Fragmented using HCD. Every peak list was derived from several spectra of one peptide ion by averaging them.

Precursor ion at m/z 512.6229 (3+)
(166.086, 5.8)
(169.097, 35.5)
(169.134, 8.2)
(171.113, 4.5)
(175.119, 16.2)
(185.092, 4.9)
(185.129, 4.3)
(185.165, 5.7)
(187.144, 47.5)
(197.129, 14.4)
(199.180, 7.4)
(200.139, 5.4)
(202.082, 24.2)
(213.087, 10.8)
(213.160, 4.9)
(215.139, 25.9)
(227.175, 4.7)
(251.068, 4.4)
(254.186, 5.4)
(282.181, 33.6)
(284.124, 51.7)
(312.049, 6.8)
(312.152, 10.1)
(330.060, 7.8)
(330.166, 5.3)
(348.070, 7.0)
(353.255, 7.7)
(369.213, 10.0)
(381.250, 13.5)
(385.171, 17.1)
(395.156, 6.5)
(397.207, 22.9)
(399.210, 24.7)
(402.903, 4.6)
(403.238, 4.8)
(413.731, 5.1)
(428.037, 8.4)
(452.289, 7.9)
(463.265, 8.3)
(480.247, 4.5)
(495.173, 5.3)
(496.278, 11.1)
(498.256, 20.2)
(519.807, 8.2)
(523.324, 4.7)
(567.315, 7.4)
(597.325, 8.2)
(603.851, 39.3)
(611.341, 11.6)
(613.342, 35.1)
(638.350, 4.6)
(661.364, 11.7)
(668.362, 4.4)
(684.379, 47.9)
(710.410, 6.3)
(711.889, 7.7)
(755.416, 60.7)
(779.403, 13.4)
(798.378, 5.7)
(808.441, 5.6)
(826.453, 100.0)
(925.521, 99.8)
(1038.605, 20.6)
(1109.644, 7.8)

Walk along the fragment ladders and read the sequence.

The precursor appears at m/z 512.6229 with charge 3+; its neutral mass is 1534.847 Da.

y series, read from the C-terminus, beginning at water plus a proton (19.018):
y1 175.119: +156.101 = R
y3 399.210: +224.091 = tentatively H + S, order unknown
y5 613.342: +214.132 = tentatively L/I + T, order unknown
y6 684.379: +71.037 = A
y7 755.416: +71.037 = A
y8 826.453: +71.037 = A
y9 925.521: +99.068 = V
y10 1038.605: +113.084 = L/I
y11 1109.644: +71.039 = A
Difference between MH+ and the last y ion: 426.21 = residues left unassigned

b ladder as read from the N-terminus, with a proton (1.007) as the base:
b2 215.139: +214.132 = tentatively L/I + T, order unknown
b3 330.166: +115.027 = D
b5 498.256: +168.090 = tentatively A + P, order unknown
b6 611.341: +113.085 = L/I
b7 710.410: +99.069 = V

b 330.166 plus y 1109.644 differs from the neutral mass plus two protons by 97.05 = P

That gives {214.132}DPALVAAA{214.132}{224.091}R; these steps do not settle the rest. L = Leu or Ile.

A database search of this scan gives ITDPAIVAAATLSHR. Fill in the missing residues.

IT accounts for the 214.132 gap (calc. 214.132).
TL accounts for the 214.132 gap (calc. 214.132).
SH accounts for the 224.091 gap (calc. 224.091).
The peptide's calculated mass is 1534.847 Da.

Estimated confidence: very strong, 99%
Peaks accounted for: 826.453 is y8+, 925.521 is y9+, 755.416 is y7+, 284.124 is internal DPA, 684.379 is y6+, 187.144 is a2+, 603.851 is y12++, 169.097 is internal PA, 613.342 is y5+, 282.181 is internal PAI, 215.139 is b2+, 399.210 is y3+, 397.207 is internal DPAI, 1038.605 is y10+, 498.256 is b5+, 385.171 is internal TDPA, 175.119 is y1+, 197.129 is b2-H2O+, 381.250 is internal PAIV, 661.364 is y13++, 611.341 is b6+, 213.087 is internal DP, 312.152 is b3-H2O+, 463.265 is y9++, 519.807 is y10++, 452.289 is internal PAIVA, 1109.644 is y11+, 711.889 is y14++, 710.410 is b7+, 185.165 is internal IV-CO, 808.441 is y8-H2O+, 330.166 is b3+, 413.731 is y8++, 185.092 is internal DP-CO, 213.160 is internal IV, 403.238 is y12+++ M+1, 523.324 is internal PAIVAA, 402.903 is y12+++, 171.113 is internal VA, 480.247 is b5-H2O+, 185.129 is internal AI